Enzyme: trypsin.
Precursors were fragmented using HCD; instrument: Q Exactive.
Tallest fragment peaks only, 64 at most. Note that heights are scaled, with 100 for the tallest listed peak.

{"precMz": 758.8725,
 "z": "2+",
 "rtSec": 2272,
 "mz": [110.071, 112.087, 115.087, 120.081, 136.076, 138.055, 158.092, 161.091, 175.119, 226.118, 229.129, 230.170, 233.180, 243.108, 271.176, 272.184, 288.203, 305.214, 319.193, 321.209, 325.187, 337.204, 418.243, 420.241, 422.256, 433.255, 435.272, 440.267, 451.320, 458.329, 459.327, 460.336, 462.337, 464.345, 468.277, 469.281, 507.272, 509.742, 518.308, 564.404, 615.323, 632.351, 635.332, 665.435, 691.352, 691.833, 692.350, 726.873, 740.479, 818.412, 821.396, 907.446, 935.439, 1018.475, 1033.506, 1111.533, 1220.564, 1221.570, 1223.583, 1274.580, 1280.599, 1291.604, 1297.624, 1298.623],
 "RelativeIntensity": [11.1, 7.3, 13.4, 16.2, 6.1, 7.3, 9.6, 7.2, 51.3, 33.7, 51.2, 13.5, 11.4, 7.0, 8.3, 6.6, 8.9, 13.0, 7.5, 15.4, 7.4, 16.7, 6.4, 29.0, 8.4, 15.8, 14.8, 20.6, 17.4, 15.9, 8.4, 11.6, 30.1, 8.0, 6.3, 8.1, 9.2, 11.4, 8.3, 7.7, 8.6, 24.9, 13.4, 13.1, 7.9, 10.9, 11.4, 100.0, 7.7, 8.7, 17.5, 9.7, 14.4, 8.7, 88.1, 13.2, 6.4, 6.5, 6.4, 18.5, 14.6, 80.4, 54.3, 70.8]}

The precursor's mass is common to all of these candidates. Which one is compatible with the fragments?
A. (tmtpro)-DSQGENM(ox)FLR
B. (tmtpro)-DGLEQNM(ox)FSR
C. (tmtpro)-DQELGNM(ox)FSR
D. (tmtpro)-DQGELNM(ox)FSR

Answer: A, (tmtpro)-DSQGENM(ox)FLR.

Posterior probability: 0.99
Interpreted peaks:
- 726.873: precursor-CH4SO++
- 1033.506: y(9)-CH4SO
- 175.119: y(1)
- 420.241: b(1)
- 632.351: y(5)-CH4SO
- 821.396: b(5)
- 120.081: imm F
- 435.272: y(3)
- 935.439: b(6)
- 635.332: b(3)
- 305.214: cleaved tag
- 692.350: b(4)
- 907.446: a(6)
- 158.092: y(1)-NH3
- 507.272: b(2)
- 288.203: y(2)
- 818.412: y(7)-CH4SO
- 1018.475: b(7)-CH4SO
- 271.176: y(2)-NH3
- 518.308: y(4)-CH4SO
- 112.087: imm R-NH3
- 418.243: y(3)-NH3